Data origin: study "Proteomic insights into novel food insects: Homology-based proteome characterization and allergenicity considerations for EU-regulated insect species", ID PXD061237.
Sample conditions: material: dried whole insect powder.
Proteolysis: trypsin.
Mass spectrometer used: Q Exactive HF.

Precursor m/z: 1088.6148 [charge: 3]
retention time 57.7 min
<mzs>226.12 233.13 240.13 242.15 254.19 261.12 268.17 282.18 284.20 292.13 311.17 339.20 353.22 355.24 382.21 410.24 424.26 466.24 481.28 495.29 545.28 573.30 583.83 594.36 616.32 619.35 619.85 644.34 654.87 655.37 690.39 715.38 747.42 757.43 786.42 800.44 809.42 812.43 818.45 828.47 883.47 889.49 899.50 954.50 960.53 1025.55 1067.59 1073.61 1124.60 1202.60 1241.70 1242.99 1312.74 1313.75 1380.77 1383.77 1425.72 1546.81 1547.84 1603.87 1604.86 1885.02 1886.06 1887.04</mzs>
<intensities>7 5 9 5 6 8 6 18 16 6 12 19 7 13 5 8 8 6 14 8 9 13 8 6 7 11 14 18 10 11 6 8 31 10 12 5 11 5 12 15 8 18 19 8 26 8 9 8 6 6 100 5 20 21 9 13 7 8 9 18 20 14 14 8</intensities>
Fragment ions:
240.13	internal-AAP
242.15	internal-AVA
268.17	internal-PAV
282.18	internal-PAI
284.20	b3
292.13	internal-GYA
311.17	internal-AAPA
339.20	internal-APAV
353.22	internal-LAAP
355.24	b4
410.24	internal-PAVAA
424.26	internal-PAIAA
466.24	y4
481.28	internal-PAVAAA
495.29	internal-PAIAAA
545.28	internal-PAAYAA
573.30	internal-PAIGYA
594.36	b7
747.42	y7
757.43	b8
818.45	y8
828.47	b9
889.49	y9
899.50	b10
960.53	y10
1067.59	b12
1073.61	y11
1241.70	y13
1312.74	y14
1313.75	y14 13C
1383.77	y15
1603.87	y17
1885.02	y20
Candidate sequences:
- VLAAPAAYAAPAVAAAPAIGYAAPAIAAAPALGYAR [99%]
PTMs: none | Formula: C153H239N39O40 | Theoretical neutral mass: 3262.7867 Da | Share of listed intensity explained: 65% | Protein: Cuticle protein 38 (P04375) | Protein positions: 54-89